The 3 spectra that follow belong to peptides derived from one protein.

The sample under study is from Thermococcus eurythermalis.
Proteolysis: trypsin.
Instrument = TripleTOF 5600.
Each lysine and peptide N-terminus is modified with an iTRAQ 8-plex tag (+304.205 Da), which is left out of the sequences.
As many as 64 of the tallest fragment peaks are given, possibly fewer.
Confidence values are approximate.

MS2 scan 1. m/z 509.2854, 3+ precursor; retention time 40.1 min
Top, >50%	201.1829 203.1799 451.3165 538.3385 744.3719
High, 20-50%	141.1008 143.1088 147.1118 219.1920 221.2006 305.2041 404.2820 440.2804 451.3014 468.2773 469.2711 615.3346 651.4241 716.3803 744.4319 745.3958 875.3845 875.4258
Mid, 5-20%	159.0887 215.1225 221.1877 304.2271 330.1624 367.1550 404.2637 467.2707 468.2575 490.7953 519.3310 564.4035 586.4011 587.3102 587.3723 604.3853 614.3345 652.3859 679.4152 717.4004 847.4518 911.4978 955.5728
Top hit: YFEMLSK
Estimated probability: 99%
Peaks accounted for:
y1	451.3165
y2	538.3385
y3	651.4241
y5	911.4978
b1	468.2773
b2	615.3346
b3	744.3719
b4	875.4258
a1	440.2804
a3	716.3803
whole tag	305.2041

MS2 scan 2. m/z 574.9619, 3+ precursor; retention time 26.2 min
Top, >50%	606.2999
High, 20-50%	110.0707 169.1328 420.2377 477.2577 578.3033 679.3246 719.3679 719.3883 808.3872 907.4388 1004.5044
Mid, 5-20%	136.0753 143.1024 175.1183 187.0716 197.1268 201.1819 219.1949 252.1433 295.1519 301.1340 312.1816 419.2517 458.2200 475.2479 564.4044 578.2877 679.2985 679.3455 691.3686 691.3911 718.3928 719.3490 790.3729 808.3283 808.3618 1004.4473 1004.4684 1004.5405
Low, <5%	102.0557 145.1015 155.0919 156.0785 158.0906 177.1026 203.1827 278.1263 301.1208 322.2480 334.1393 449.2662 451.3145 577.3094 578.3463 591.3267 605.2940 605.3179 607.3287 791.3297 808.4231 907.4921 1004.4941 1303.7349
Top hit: DGELPVEGFYHR
Estimated probability: 99%
Peaks accounted for:
y1	175.1183
y2	312.1816
y3	475.2479
y5	679.3246
y6	808.3618
y7	907.4388
y8	1004.4941
b1	420.2377
b2	477.2577
b3	606.2999
b4	719.3883
y1-17	158.0906
y2-17	295.1519
y3-17	458.2200
y4-17	605.2940
y6-18	790.3729
y6-17	791.3297
a2	449.2662
a3	578.3033
a4	691.3911
int. PV-28	169.1328
int. GE	187.0716
int. PV	197.1268
int. YH	301.1340
int. EGF	334.1393
imm(E)	102.0557
imm(H)	110.0707
imm(Y)	136.0753

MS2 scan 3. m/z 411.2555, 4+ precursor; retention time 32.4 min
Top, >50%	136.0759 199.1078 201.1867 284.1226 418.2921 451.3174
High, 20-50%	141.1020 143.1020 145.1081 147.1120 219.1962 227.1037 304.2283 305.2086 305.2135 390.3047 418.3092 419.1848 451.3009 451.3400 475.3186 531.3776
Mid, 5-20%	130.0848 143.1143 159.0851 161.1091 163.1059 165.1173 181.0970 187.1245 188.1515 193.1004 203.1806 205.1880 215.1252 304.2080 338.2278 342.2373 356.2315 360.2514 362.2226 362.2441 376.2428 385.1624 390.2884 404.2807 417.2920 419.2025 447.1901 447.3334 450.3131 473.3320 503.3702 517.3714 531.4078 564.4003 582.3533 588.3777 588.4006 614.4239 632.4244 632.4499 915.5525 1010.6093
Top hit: ILTPEGYIK
Estimated probability: 99%
Peaks accounted for:
y1	451.3174
y2	564.4003
b1	418.2921
b2	531.3776
b3	632.4244
b6	915.5525
b3-18	614.4239
a1	390.3047
int. PEG	284.1226
int. PEGY	447.1901
imm(Y)	136.0759
whole tag	305.2135

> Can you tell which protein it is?
Vitamin B12-dependent ribonucleotide reductase (TEU_03710, A0A097QSP7).